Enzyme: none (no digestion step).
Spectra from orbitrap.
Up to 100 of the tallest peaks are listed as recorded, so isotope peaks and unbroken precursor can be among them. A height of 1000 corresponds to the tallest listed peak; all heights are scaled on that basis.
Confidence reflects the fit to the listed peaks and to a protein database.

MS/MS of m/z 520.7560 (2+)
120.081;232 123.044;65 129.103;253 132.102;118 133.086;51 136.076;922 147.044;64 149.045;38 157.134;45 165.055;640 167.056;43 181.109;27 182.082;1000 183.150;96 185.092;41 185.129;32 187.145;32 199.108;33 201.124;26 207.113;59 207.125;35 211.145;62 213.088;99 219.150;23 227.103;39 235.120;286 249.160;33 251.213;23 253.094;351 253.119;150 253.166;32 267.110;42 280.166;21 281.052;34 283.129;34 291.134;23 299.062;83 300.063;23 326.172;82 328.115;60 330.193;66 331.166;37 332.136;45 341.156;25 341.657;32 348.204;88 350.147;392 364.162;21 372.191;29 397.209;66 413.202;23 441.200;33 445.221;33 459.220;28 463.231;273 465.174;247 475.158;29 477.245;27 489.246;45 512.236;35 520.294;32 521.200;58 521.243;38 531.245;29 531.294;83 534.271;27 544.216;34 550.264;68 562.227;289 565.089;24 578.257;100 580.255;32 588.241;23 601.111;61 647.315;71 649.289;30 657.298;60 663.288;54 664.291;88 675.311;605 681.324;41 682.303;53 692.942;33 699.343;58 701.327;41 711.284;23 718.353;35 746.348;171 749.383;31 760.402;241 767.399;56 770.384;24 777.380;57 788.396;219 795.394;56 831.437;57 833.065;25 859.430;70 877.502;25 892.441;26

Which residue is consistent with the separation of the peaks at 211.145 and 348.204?
The interval measures 137.059 and matches histidine (H), residue mass 137.059.

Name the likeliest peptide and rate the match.
1) LPHDPDLAY | 99%

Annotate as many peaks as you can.
- 136.076: immonium Y
- 182.082: y1
- 183.150: a2
- 211.145: b2
- 253.119: y2
- 326.172: internal PDL
- 328.115: internal DPD
- 330.193: b3-H2O
- 348.204: b3
- 350.147: internal PHD
- 397.209: internal PDLA
- 441.200: internal DPDL
- 445.221: b4-H2O
- 463.231: b4
- 465.174: internal HDPD
- 562.227: internal PHDPD
- 647.315: a6
- 657.298: b6-H2O
- 675.311: b6
- 760.402: a7
- 770.384: b7-H2O
- 788.396: b7
- 831.437: a8
- 859.430: b8

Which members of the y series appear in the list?
y1 and y2.

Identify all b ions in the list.
b2, b3, b4, b6, b7 and b8.

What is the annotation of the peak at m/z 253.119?
Peak at m/z 253.119, assigned y2: the last 2 residues (AY), charge 1+.